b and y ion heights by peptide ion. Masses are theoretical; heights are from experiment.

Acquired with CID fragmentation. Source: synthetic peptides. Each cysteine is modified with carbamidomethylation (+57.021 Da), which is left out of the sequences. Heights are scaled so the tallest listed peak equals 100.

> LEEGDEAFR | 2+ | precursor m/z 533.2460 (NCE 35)
[175.1190,2%] (y1)
[243.1339,36%] (b2)
[319.1506,1%] (y5^2)
[322.1874,7%] (y2)
[347.6614,1%] (y6^2)
[372.1765,8%] (b3)
[393.2245,7%] (y3)
[412.1827,2%] (y7^2)
[429.1980,1%] (b4)
[476.7040,2%] (y8^2)
[522.2671,6%] (y4)
[544.2249,3%] (b5)
[637.2940,5%] (y5)
[673.2675,2%] (b6)
[694.3155,27%] (y6)
[744.3046,2%] (b7)
[823.3581,100%] (y7)
[891.3730,2%] (b8)
[952.4007,4%] (y8)

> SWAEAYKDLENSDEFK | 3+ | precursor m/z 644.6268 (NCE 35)
[212.1155,1%] (y3^2)
[274.1186,13%] (b2)
[294.1812,1%] (y2)
[313.1450,1%] (y5^2)
[345.1557,2%] (b3)
[370.1665,1%] (y6^2)
[418.7005,1%] (b7^2)
[423.2238,1%] (y3)
[434.6878,1%] (y7^2)
[474.1983,2%] (b4)
[476.2140,1%] (b8^2)
[491.2298,1%] (y8^2)
[532.7560,1%] (b9^2)
[538.2507,2%] (y4)
[545.2354,2%] (b5)
[597.2773,4%] (b10^2)
[612.7908,2%] (y10^2)
[625.2828,2%] (y5)
[654.2988,1%] (b11^2)
[694.3224,9%] (y11^2)
[697.8148,1%] (b12^2)
[708.2988,1%] (b6)
[729.8410,11%] (y12^2)
[739.3257,7%] (y6)
[755.3282,1%] (b13^2)
[794.3623,22%] (y13^2)
[819.8495,1%] (b14^2)
[829.8809,100%] (y14^2)
[836.3937,1%] (b7)
[868.3683,4%] (y7)
[893.3837,1%] (b15^2)
[922.9205,1%] (y15^2)
[951.4207,1%] (b8)
[981.4524,1%] (y8)
[1064.5048,1%] (b9)
[1096.4794,1%] (y9)
[1193.5474,1%] (b10)
[1224.5742,1%] (y10)
[1307.5902,1%] (b11)
[1387.6376,1%] (y11)

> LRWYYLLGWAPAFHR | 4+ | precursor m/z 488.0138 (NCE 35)
[175.1190,3%] (y1)
[177.4326,1%] (y4^3)
[230.1268,1%] (y3^2)
[233.4626,3%] (y6^3)
[270.1924,2%] (b2)
[295.4890,1%] (y7^3)
[310.1712,1%] (b4^2)
[312.1779,2%] (y2)
[314.1717,4%] (y5^2)
[314.4962,4%] (y8^3)
[349.6903,4%] (y6^2)
[352.1909,15%] (y9^3)
[389.8856,6%] (y10^3)
[391.7029,6%] (b5^2)
[442.7299,25%] (y7^2)
[444.2400,8%] (y11^3)
[448.2449,15%] (b6^2)
[456.2718,7%] (b3)
[459.2463,16%] (y3)
[471.2407,100%] (y8^2)
[498.5945,1%] (y12^3)
[504.7869,36%] (b7^2)
[527.7827,35%] (y9^2)
[530.2834,1%] (y4)
[533.2977,14%] (b8^2)
[560.6209,3%] (y13^3)
[584.3247,11%] (y10^2)
[619.3351,20%] (b4)
[626.3373,12%] (b9^2)
[627.3362,5%] (y5)
[665.8564,3%] (y11^2)
[698.3733,1%] (y6)
[710.3823,1%] (b11^2)
[747.3881,1%] (y12^2)
[782.3984,4%] (b5)
[819.4350,1%] (b13^2)
[840.4277,1%] (y13^2)
[895.4825,7%] (b6)
[941.4741,1%] (y8)
[1008.5665,1%] (b7)
[1167.6422,1%] (y10)
[1419.7572,1%] (b11)

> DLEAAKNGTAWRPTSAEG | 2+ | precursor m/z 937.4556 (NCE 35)
[276.1190,1%] (y3)
[358.1609,7%] (b3)
[363.1510,1%] (y4)
[429.1980,12%] (b4)
[464.1987,2%] (y5)
[486.2433,5%] (b10^2)
[500.2351,19%] (b5)
[538.2620,1%] (y10^2)
[561.2515,24%] (y6)
[579.2829,1%] (b11^2)
[628.3301,5%] (b6)
[657.3335,3%] (b12^2)
[687.8417,19%] (y13^2)
[705.8599,2%] (b13^2)
[717.3526,43%] (y7)
[723.3602,12%] (y14^2)
[742.3730,19%] (b7)
[756.3837,6%] (b14^2)
[758.8788,41%] (y15^2)
[799.3945,3%] (b8)
[823.4001,19%] (y16^2)
[835.4183,14%] (b16^2)
[879.9421,85%] (y17^2)
[899.9396,29%] (b17^2)
[900.4421,41%] (b9)
[903.4319,35%] (y8)
[971.4792,4%] (b10)
[974.4690,31%] (y9)
[1075.5167,15%] (y10)
[1132.5382,57%] (y11)
[1157.5586,8%] (b11)
[1246.5811,100%] (y12)
[1313.6597,32%] (b12)
[1374.6760,27%] (y13)
[1410.7124,1%] (b13)
[1445.7131,12%] (y14)
[1511.7601,1%] (b14)
[1516.7502,5%] (y15)
[1598.7921,1%] (b15)
[1645.7928,1%] (y16)
[1669.8292,1%] (b16)